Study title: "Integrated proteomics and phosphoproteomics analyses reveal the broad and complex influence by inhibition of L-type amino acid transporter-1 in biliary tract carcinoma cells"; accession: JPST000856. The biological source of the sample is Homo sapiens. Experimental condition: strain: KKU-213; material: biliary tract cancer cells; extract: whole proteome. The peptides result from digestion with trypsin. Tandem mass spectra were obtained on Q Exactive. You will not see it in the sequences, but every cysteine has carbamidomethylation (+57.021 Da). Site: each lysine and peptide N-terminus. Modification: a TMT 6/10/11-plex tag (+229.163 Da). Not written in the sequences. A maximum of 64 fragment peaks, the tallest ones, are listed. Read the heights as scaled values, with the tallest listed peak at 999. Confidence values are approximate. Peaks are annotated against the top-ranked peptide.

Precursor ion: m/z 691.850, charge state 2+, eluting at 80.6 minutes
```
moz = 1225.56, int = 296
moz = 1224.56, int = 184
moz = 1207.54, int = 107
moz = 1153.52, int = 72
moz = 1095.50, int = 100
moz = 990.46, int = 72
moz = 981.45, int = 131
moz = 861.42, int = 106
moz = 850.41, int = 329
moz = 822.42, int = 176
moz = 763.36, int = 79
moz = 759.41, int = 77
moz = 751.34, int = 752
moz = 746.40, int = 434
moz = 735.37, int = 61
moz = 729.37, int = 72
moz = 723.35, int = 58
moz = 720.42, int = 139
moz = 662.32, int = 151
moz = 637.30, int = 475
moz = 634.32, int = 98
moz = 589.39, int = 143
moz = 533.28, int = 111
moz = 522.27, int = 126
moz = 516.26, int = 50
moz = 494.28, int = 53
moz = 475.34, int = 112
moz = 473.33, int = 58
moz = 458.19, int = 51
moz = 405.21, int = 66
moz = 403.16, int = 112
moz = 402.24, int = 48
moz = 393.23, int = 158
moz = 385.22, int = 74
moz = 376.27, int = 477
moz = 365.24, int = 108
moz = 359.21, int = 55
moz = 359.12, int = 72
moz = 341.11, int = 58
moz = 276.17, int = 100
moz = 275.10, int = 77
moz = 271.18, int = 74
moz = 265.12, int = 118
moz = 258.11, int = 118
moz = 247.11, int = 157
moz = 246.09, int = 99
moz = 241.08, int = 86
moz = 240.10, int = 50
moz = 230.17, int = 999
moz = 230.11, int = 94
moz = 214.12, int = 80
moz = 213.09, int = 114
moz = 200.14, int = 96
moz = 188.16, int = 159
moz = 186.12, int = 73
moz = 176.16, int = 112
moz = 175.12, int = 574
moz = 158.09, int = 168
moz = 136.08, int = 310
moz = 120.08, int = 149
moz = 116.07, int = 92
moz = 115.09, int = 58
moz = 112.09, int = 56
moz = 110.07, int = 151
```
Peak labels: imm. R-NH3 at 112.09 | imm. Y at 136.08 | y1-NH3 at 158.09 | y1 at 175.12 | int. NV-CO at 186.12 | int. NV at 214.12 | intact tag at 230.17 | int. MN at 246.09 | y2-NH3 at 271.18 | int. EN[Deamidated]N-H2O at 341.11 | int. EN[Deamidated]N at 359.12 | a1 at 365.24 | y3-NH3 at 385.22 | b1 at 393.23 | y3 at 402.24 | int. EN[Deamidated]NV at 458.19 | a2 at 494.28 | y4-NH3 at 516.26 | b2 at 522.27 | b3 at 637.30 | a4 at 723.35 | y6-NH3 at 729.37 | y6 at 746.40 | b4 at 751.34 | a5 at 822.42 | b5 at 850.41 | y7 at 861.42 | b6 at 981.45 | y8 at 990.46 | b7 at 1095.50
Interpretation: YEN[Deamidated]NVMNIR, 99%
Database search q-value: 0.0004; Measured neutral mass: 1381.685 Da